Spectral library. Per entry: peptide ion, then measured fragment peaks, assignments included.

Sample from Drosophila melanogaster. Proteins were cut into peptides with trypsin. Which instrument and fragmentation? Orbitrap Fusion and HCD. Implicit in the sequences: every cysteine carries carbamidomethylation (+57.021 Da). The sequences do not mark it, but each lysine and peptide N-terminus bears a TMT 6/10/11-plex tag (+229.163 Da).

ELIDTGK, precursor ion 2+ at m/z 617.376
110.071	2	?
120.081	5	?
158.092	4	?
173.149	8	?
175.119	9	?
175.156	3	?
176.159	7	?
186.153	7	?
188.159	8	?
199.180	4	?
227.964	3	?
229.118	2	int. ID
230.169	100	intact tag
248.180	6	?
288.202	3	?
327.130	3	?
331.217	32	a_1+
345.196	6	?
355.124	2	?
359.212	63	b_1+
376.275	21	y_1+
433.296	23	y_2+
444.301	20	a_2+
472.296	48	b_2+
490.319	2	?
534.344	51	y_3+
545.314	6	?
546.383	2	?
547.385	3	?
557.386	5	a_3+
573.282	3	?
574.285	3	?
585.380	24	b_3+
595.364	4	?
608.335	2	?
608.371	4	parent-H2O++
608.865	3	parent-NH3++
628.423	3	?
631.360	2	y_4-H2O+
649.371	34	y_4+
658.399	3	?
660.378	3	?
686.369	2	?
687.369	4	?
700.407	53	b_4+
730.380	2	?
731.386	4	?
762.454	21	y_5+
773.461	3	a_5+
801.454	13	b_5+
858.474	5	b_6+
875.471	2	?
875.539	21	y_6+
876.485	8	?
986.574	3	?
1004.583	14	?
1057.611	5	?
1058.597	9	?
1061.605	5	?
1075.621	47	?
1078.539	2	?
1078.629	27	?
1079.532	2	?
1079.626	31	?
Confidence: secure

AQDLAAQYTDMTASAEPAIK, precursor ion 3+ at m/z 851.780
119.049	4	?
120.081	5	?
136.075	53	imm Y
141.102	4	int. PA-CO
143.118	7	?
159.076	5	int. AS
169.097	9	int. PA
175.119	10	?
183.149	3	?
200.103	16	int. AQ
212.103	4	?
217.081	6	int. TD
219.079	4	?
227.958	4	?
230.170	23	intact tag
242.113	3	?
247.107	8	int. YT-H2O
265.118	4	int. YT
271.140	3	int. AAQ
273.212	4	a_1+
288.202	9	?
292.129	3	int. QY
301.207	6	b_1+
315.194	4	?
329.192	8	?
329.227	6	y_4++
330.111	7	int. TDM-H2O
348.122	4	int. TDM
362.134	9	int. YTD-H2O
364.710	21	?
376.275	43	y_1+
380.144	8	int. YTD
400.229	19	?
429.265	5	b_2+
431.160	5	?
436.276	5	?
489.359	25	y_2+
490.193	4	?
544.292	35	b_3+
545.790	7	?
560.396	17	y_3+
573.320	3	?
596.313	6	?
657.378	34	b_4+
657.449	100	y_4+
700.417	6	a_5+
728.413	72	b_5+
759.371	3	?
768.478	8	y_5-H2O+
786.492	13	y_5+
799.450	47	b_6+
816.479	6	?
819.457	4	?
819.935	11	?
830.410	5	?
857.528	9	y_6+
899.513	8	a_7+
927.508	63	b_7+
944.561	15	y_7+
1015.595	6	y_8+
1062.578	4	a_8+
1090.571	12	b_8+
1191.622	4	b_9+
1306.646	13	b_10+
Confidence: secure